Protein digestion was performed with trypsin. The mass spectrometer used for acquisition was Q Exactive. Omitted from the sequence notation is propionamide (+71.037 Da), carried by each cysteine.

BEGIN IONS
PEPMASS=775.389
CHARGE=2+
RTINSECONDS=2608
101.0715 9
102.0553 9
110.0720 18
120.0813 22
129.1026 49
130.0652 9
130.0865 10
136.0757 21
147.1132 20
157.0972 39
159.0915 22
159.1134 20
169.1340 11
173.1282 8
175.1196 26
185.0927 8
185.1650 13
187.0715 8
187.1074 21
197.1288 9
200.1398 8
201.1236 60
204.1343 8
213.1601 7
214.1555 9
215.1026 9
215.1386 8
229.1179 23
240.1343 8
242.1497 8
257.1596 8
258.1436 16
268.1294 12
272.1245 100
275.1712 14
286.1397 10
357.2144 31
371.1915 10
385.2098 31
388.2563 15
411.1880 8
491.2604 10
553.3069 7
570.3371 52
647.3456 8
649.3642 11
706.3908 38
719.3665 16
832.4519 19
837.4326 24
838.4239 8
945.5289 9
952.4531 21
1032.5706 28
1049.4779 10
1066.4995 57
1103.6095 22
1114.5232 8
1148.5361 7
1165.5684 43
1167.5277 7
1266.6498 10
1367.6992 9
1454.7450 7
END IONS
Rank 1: GVDIVNDMGGGFLQK - firm
Calculated mass: 1548.7606 Da
Cleavages seen: 11 of 14
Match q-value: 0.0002
Observed mass: 1548.763 Da
Order not shown by the fragments: G1-V2, G10-F12
Assigned peaks: 101.0715 is immonium Q, 120.0813 is immonium F, 129.1026 is a2, 130.0865 is y1-NH3, 147.1132 is y1, 157.0972 is b2, 185.1650 is int(IV-CO), 187.1074 is int(VD-CO), 201.1236 is int(DI-CO), 213.1601 is int(IV), 214.1555 is int(LQ-CO), 215.1026 is int(VD), 229.1179 is int(DI), 242.1497 is int(LQ), 257.1596 is y2-H2O, 258.1436 is y2-NH3, 272.1245 is b3, 275.1712 is y2, 357.2144 is a4, 385.2098 is b4, 388.2563 is y3, 649.3642 is y6, 706.3908 is y7, 837.4326 is y8, 952.4531 is y9, 1049.4779 is y10-NH3, 1066.4995 is y10, 1148.5361 is y11-NH3, 1165.5684 is y11